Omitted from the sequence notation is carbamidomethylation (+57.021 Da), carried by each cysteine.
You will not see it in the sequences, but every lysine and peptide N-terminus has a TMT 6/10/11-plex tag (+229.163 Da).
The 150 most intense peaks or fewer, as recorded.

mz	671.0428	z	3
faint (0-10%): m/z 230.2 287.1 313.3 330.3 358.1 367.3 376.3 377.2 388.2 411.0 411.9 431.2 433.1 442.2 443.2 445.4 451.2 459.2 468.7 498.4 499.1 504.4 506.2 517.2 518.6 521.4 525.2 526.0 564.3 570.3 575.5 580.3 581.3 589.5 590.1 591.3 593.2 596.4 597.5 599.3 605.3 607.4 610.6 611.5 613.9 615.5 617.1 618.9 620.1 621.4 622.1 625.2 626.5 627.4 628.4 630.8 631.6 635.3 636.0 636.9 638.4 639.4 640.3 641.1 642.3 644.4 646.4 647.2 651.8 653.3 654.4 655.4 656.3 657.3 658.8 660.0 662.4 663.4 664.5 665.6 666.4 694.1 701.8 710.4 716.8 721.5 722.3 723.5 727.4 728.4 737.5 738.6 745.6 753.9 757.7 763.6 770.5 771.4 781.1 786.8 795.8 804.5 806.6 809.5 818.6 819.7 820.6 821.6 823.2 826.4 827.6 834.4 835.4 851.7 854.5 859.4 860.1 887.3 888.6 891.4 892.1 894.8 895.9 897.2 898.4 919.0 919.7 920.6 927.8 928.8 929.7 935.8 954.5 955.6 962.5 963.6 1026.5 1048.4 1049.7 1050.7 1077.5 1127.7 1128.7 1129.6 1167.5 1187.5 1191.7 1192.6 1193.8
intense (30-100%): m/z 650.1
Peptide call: M(+15.99)ESQLQNDSKK (prob. 90%)
Mods: oxidation on M1; Calculated monoisotopic mass: 2010.1024 Da; Precursor error: +2.1 ppm; Backbone bonds with an ion: 1 of 10; Order taken from the database: M1-D8, S9-K11
Assignments:
  411.0 y3^2+

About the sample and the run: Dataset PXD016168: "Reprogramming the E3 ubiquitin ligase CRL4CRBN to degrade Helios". The sample was sourced from Homo sapiens. The sample: run type: fraction series; strain: Jurkat; material: cells; health: T-cell acute lymphoblastic leukemia cell line; time: 4 hours; tmt channels: vehicle (DMSO) x3, ALV1 1 µM, ALV2 1 µM; fraction: 20. Protein cleavage by trypsin. Fragmentation was carried out by CID, with Orbitrap Fusion Lumos as the instrument. Fragment tolerance: 0.5 m/z.